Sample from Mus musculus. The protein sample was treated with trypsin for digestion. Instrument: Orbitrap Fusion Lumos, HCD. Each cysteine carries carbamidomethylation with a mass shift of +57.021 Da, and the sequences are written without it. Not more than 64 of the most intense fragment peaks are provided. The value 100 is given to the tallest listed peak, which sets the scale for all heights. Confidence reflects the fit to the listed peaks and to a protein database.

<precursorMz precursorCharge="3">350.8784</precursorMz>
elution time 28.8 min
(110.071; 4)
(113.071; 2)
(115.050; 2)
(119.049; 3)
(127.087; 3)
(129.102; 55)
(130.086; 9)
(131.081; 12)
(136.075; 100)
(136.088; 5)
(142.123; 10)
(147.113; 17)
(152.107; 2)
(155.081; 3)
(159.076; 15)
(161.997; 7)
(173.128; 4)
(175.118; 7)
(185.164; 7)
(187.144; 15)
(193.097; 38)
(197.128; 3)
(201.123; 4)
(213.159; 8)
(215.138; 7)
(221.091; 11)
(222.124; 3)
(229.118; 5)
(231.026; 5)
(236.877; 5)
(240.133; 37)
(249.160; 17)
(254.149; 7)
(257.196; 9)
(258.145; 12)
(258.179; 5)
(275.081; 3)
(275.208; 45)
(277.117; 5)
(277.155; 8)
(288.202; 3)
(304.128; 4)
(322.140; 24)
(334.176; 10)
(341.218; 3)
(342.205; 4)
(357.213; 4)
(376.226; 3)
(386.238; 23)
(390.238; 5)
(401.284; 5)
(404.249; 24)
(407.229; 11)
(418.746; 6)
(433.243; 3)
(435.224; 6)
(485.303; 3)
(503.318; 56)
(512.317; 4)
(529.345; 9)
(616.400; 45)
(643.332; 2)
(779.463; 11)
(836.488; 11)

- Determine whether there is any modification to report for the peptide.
  The answer is no.

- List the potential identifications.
  1. ITGYIVEKK [99%]

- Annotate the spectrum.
  m/z 129.102: y1-H2O
m/z 130.086: y1-NH3
m/z 131.081: internal TG-CO
m/z 136.075: Y immonium
m/z 147.113: y1
m/z 159.076: internal TG
m/z 185.164: internal IV-CO
m/z 187.144: a2
m/z 193.097: internal GY-CO
m/z 197.128: b2-H2O
m/z 201.123: internal VE-CO
m/z 213.159: internal IV
m/z 215.138: b2
m/z 221.091: internal GY
m/z 229.118: internal VE
m/z 240.133: internal EK-H2O
m/z 249.160: internal YI-CO
m/z 254.149: b3-H2O
m/z 257.196: y2-H2O
m/z 258.145: internal EK
m/z 258.179: y2-NH3
m/z 275.208: y2
m/z 277.155: internal YI
m/z 304.128: internal TGY-H2O
m/z 322.140: internal TGY
m/z 334.176: internal GYI
m/z 342.205: internal IVE
m/z 357.213: internal VEK
m/z 386.238: y3-H2O
m/z 390.238: y6++
m/z 404.249: y3
m/z 407.229: a4
m/z 418.746: y7++
m/z 433.243: internal GYIV
m/z 435.224: b4
m/z 485.303: y4-H2O
m/z 503.318: y4
m/z 616.400: y5
m/z 779.463: y6
m/z 836.488: y7